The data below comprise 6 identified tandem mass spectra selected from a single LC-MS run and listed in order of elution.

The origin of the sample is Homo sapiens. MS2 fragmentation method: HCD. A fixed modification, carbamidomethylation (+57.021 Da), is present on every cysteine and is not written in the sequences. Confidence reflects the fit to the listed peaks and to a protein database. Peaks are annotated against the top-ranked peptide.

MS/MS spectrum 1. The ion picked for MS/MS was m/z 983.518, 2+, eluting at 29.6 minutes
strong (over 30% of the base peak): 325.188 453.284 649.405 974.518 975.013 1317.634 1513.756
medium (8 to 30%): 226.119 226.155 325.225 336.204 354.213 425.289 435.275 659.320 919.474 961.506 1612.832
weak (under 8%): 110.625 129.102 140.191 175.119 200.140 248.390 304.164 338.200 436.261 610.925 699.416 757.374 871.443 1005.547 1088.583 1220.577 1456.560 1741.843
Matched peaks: y_1 +R 175.119; y_2 +E 304.164; y_8 961.506; y_11 +GSD 1220.577; y_12 +P 1317.634; y_12^2+ 659.320; y_14 +PV 1513.756; y_14^2+ 757.374; y_15 +V 1612.832; y_17^2+ +PQ 919.474; b_2 +KP 226.155; b_3 +Q 354.213; b_4 +V 453.284; b_6 +PV 649.405; b_10 1005.547; b_3-H2O 336.204; b_4-H2O 435.275; b_4-NH3 436.261; a_4 425.289; parent-H2O^2+ 974.518; parent-NH3^2+ 975.013; internal-PQ 226.119; internal-PQV 325.188
Potential peptides:
1. KPQVPVPGSDISETQVER	99%
Elemental formula: C84H140N24O30
Calculated mass: 1965.0167 Da
Intensity explained: 94%
Species: Homo sapiens

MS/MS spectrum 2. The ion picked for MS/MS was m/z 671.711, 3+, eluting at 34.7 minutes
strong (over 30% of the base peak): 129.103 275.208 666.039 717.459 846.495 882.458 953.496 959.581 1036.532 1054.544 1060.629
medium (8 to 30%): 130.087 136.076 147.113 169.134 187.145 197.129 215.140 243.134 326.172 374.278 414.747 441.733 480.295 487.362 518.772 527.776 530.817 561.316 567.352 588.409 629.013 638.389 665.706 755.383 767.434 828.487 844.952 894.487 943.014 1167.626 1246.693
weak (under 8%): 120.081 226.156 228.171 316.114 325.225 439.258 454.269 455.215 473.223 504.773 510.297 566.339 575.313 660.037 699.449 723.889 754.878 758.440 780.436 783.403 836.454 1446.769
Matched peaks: y_1 +K 147.113; y_2 +K 275.208; y_3 +V 374.278; y_4 +L 487.362; y_5 +T 588.409; y_6 +E 717.459; y_7 +E 846.495; y_8 +L 959.581; y_8^2+ 480.295; y_9 +T 1060.629; y_9^2+ 530.817; y_10^2+ +A 566.339; y_11 +D 1246.693; y_13 +AE 1446.769; y_13^2+ 723.889; y_14^2+ +I 780.436; y_15^2+ +E 844.952; y_16^2+ +V 894.487; y_17^2+ +P 943.014; y_17^3+ 629.013; b_2 +KP 226.156; b_3 +V 325.225; b_4 +E 454.269; b_5 +I 567.352; b_6 +A 638.389; b_7 +E 767.434; b_8 +D 882.458; b_8^2+ 441.733; b_9 +A 953.496; b_10 +T 1054.544; b_10^2+ 527.776; b_11 +L 1167.626; y_1-H2O 129.103; y_1-NH3 130.087; y_6-H2O 699.449; y_7-H2O 828.487; y_7-H2O^2+ 414.747; b_10-H2O 1036.532; b_10-H2O^2+ 518.772; b_11-H2O^2+ 575.313; b_14-H2O^2+ 754.878; parent-H2O^3+ 665.706; parent-NH3^3+ 666.039; internal-PV-CO 169.134; internal-TL-CO 187.145; internal-PV 197.129; internal-TL 215.140; internal-VK 228.171; internal-EI 243.134; internal-AED 316.114; internal-PVE 326.172; internal-PVEI 439.258; internal-TLEE 473.223; internal-PVEIA 510.297; b_14-H2O^2+ M+1 755.383
Potential peptides:
1. KPVEIAEDATLEETLVKK	99%
Elemental formula: C89H153N21O31
Calculated mass: 2012.1041 Da
Intensity explained: 94%
Species: Homo sapiens

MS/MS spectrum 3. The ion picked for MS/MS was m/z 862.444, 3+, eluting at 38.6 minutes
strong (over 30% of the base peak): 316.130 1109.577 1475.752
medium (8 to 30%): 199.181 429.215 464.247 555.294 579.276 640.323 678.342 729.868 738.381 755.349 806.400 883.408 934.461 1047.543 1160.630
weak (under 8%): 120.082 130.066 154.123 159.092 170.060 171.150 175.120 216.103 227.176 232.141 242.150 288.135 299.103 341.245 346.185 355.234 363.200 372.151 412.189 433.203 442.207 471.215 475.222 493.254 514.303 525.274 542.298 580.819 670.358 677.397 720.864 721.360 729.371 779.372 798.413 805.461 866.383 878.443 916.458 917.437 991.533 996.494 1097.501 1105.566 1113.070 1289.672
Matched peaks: y_1 +R 175.120; y_3 +ST 363.200; y_4 +T 464.247; y_5 +D 579.276; y_6 +V 678.342; y_7 +Q 806.400; y_8 +Q 934.461; y_9 +L 1047.543; y_10 +L 1160.630; y_10^2+ 580.819; y_11 +E 1289.672; y_12 +W 1475.752; y_12^2+ 738.381; y_8-H2O 916.458; y_8-NH3 917.437; y_12-H2O^2+ 729.371; y_12-NH3^2+ 729.868; b_10-NH3^2+ 640.323; internal-LL-CO 199.181; internal-LL 227.176; internal-LQ 242.150; internal-WE-CO 288.135; internal-WE 316.130; internal-LLQ 355.234; internal-WEL 429.215; internal-WELL 542.298; imm W 159.092
Potential peptides:
1. [+42.0106]-QQNQVLQTKWELLQQVDTSTR	90%
Elemental formula: C111H181N33O38
Calculated mass: 2584.3245 Da
Intensity explained: 56%
Species: Homo sapiens

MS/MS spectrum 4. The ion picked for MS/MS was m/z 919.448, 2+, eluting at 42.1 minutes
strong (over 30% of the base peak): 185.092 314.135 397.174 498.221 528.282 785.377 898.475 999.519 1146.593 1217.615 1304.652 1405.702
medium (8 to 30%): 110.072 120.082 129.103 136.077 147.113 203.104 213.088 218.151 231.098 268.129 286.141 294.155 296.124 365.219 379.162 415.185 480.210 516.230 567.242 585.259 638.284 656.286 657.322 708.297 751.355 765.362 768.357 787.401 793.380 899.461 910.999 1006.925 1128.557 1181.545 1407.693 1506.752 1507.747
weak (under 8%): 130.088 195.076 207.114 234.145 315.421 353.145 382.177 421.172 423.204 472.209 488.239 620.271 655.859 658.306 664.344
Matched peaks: y_1 +K 147.113; y_2 +A 218.151; y_3 +F 365.219; y_4 +Y 528.282; y_5 +E 657.322; y_6 +Q 785.377; y_7 +I 898.475; y_8 +T 999.519; y_9 +F 1146.593; y_10 +A 1217.615; y_11 +S 1304.652; y_12 +T 1405.702; y_13 +T 1506.752; b_2 +ET 231.098; y_1-H2O 129.103; y_1-NH3 130.088; y_6-NH3 768.357; y_9-H2O 1128.557; b_2-H2O 213.088; b_3-H2O 314.135; b_4-H2O 415.185; b_5-H2O 516.230; a_2 203.104; internal-YFA 382.177; internal-QEY 421.172; imm F 120.082; imm Y 136.077; y_13 M+1 1507.747
Potential peptides:
1. ETTTTSAFTIQEYFAK	99%
Elemental formula: C83H124N18O29
Calculated mass: 1836.8782 Da
Intensity explained: 63%
Species: Homo sapiens

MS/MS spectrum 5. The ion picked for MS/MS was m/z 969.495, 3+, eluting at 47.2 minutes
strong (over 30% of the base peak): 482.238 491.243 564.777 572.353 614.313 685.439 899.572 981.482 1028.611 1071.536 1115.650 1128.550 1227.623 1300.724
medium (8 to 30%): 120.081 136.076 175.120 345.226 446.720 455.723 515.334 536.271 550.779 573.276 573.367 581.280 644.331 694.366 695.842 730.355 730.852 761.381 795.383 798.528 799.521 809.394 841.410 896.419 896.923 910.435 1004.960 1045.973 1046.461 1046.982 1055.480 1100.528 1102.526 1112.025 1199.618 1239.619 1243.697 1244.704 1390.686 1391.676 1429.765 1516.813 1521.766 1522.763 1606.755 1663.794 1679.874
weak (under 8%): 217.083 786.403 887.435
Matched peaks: y_1 +R 175.120; y_3 +GL 345.226; y_5 +GL 515.334; y_6 +G 572.353; y_7 +L 685.439; y_8 +I 798.528; y_9 +T 899.572; y_10 +E 1028.611; y_11 +S 1115.650; y_12 +Q 1243.697; y_13 +G 1300.724; y_14 +E 1429.765; y_15 +S 1516.813; y_16 +Y 1679.874; b_5 581.280; b_6 +I 694.366; b_7 +D 809.394; b_8 +T 910.435; b_8^2+ 455.723; b_9 +A 981.482; b_9^2+ 491.243; b_10 +F 1128.550; b_10^2+ 564.777; b_11 +V 1227.623; b_11^2+ 614.313; b_12 +Y 1390.686; b_12^2+ 695.842; b_14 +SE 1606.755; b_15 +G 1663.794; b_16^2+ +Q 896.419; b_8-H2O^2+ 446.720; b_9-H2O^2+ 482.238; b_13-H2O^2+ 730.355; b_13-NH3^2+ 730.852; b_19-H2O^2+ 1045.973; b_19-NH3^2+ 1046.461; b_20-H2O^2+ 1102.526; a_11 1199.618; internal-DT 217.083; imm F 120.081; imm Y 136.076; b_16^2+ M+1 896.923; y_12 M+1 1244.704
Potential peptides:
1. RGHTEIDTAFVYSEGQSETILGGLGLR	99%
Elemental formula: C126H200N36O43
Calculated mass: 2905.4570 Da
Intensity explained: 80%
Species: Homo sapiens

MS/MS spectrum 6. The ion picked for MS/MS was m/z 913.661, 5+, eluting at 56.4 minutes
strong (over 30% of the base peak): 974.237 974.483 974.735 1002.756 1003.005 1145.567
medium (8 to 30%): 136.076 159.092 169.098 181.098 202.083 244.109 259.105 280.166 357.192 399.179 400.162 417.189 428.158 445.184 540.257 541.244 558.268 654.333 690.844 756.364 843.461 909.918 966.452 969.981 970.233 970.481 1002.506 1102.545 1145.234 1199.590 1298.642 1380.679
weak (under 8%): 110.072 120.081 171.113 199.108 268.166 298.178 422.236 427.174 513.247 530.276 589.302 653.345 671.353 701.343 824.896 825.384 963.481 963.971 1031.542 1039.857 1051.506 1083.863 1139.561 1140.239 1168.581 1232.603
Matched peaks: y_15^2+ 963.481; y_27^3+ 1102.545; y_28^3+ +Q 1145.234; y_29^3+ +Y 1199.590; y_30^3+ +V 1232.603; y_32^3+ +PT 1298.642; b_2 +SN 202.083; b_3 +G 259.105; b_4 +W 445.184; b_5 +I 558.268; b_6 +L 671.353; b_4-H2O 427.174; b_4-NH3 428.158; b_5-H2O 540.257; b_5-NH3 541.244; b_6-H2O 653.345; b_6-NH3 654.333; a_4 417.189; a_5 530.276; internal-PTV-H2O 280.166; internal-PTV 298.178; internal-GWI 357.192; internal-PTVYQ 589.302; imm H 110.072; imm F 120.081; imm Y 136.076; imm W 159.092; y_28^3+ M+1 1145.567
Potential peptides:
1. SNGWILPTVYQGM[+15.9949]YNAITRQVETELFPCLRHFGLRFYA	90%
Elemental formula: C210H311N55O56S2
Calculated mass: 4563.2620 Da
Intensity explained: 36%
Species: Homo sapiens